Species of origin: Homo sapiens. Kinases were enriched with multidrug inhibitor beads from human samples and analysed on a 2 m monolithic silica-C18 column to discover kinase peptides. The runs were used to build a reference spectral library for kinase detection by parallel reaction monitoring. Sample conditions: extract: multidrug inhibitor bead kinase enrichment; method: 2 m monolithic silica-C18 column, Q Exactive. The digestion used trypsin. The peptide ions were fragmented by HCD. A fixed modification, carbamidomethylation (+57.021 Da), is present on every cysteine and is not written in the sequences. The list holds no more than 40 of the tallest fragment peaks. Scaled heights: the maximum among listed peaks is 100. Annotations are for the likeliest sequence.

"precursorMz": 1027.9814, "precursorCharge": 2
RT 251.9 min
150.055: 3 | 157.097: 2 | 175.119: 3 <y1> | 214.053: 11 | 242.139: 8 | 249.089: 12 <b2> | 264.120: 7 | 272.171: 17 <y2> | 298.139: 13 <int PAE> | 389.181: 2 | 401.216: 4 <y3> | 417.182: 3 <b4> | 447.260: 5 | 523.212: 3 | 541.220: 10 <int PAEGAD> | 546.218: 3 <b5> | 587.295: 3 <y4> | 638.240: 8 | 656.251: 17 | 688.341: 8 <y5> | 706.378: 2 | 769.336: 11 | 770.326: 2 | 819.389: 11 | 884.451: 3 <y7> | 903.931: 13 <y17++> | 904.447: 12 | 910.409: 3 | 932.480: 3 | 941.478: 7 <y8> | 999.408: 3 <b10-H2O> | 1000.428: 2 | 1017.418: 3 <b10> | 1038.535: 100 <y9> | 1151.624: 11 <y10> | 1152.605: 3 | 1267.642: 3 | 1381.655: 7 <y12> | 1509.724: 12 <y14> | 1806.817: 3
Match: TM[+15.9949]PAEGADDIPGPVTWEPR (99%)
Chemical formula: C89H135N23O31S | Monoisotopic mass: 2053.9415 Da | Mass error: +3.3 ppm | Protein match: Insulin-like growth factor 1 receptor (IGF1R, P08069) | Protein positions: 825-843 | Organism: Homo sapiens | Order not fixed by the main ion series: T1-M2, P3-A4, G6-A7, P13-V14